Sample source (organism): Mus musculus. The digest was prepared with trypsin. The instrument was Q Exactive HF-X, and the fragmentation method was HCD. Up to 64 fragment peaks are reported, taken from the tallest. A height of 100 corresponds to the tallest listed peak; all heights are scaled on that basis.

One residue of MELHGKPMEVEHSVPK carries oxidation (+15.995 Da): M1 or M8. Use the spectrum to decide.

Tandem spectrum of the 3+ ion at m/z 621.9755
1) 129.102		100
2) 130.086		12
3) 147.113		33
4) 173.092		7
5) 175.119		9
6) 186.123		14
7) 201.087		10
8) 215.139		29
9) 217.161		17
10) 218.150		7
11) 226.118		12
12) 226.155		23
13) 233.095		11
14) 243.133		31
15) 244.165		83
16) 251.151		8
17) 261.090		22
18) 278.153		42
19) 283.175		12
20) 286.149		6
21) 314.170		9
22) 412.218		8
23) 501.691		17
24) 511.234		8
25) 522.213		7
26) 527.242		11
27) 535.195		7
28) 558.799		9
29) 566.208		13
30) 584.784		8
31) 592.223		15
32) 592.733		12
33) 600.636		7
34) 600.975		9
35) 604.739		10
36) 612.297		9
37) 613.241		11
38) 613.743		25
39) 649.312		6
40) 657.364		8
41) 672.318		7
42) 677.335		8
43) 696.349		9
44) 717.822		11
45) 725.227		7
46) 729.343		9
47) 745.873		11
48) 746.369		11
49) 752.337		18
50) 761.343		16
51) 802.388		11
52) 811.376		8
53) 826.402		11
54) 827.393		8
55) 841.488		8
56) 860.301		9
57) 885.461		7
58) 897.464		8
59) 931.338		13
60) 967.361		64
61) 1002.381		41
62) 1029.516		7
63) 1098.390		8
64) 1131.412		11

The answer is M8, corresponding to MELHGKPM(+15.99)EVEHSVPK. Checked against b2 at 261.090, b6 at 696.349 and y13(2+) at 745.873: M8 fits, no fit for M1.

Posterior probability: 0.99
Labelled peaks: 129.102 = y1-18; 244.165 = y2; 147.113 = y1; 226.155 = y2-18; 261.090 = b2; 752.337 = b13-18(2+); 761.343 = b13(2+); 130.086 = y1-17; 283.175 = GKP internal; 746.369 = y13(2+) iso1; 717.822 = b12(2+); 745.873 = y13(2+); 233.095 = a2; 696.349 = b6; 511.234 = b4; 584.784 = b10(2+)